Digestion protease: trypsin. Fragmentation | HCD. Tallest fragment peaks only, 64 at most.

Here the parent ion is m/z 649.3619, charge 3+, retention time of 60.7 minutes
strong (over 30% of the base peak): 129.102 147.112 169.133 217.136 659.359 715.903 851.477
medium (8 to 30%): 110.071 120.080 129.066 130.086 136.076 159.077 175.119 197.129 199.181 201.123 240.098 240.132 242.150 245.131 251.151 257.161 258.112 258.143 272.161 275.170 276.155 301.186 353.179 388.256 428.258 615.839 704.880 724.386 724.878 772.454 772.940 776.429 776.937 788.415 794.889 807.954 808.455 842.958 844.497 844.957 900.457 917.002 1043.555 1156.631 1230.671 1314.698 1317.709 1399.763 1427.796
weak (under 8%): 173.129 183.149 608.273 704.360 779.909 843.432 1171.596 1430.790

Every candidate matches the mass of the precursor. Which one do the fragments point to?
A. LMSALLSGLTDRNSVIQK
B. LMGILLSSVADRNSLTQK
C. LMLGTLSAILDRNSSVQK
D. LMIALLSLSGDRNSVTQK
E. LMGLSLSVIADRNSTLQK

A fits best. Matched b and y ions: 16 for A, 5 for B, 11 for C, 5 for D and 7 for E.

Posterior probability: 0.99
Labelled peaks: 851.477 = y(16)++ | 217.136 = a(2) | 147.112 = y(1) | 715.903 = y(13)++ | 129.102 = y(1)-H2O | 659.359 = y(12)++ | 1317.709 = y(12) | 258.143 = y(2)-NH3 | 245.131 = b(2) | 272.161 = internal-SAL | 275.170 = y(2) | 772.454 = y(14)++ | 130.086 = y(1)-NH3 | 808.455 = y(15)++ iso1 | 917.002 = y(17)++ | 807.954 = y(15)++ | 257.161 = y(2)-H2O | 201.123 = internal-LS | 1230.671 = y(11) | 615.839 = y(11)++ | 159.077 = internal-SA | 242.150 = internal-IQ | 1043.555 = y(9)-NH3 | 388.256 = y(3) | 1156.631 = y(10)-NH3 | 842.958 = y(16)-NH3++ | 844.497 = y(7) | 173.129 = internal-LS-CO | 1430.790 = y(13) | 779.909 = b(15)++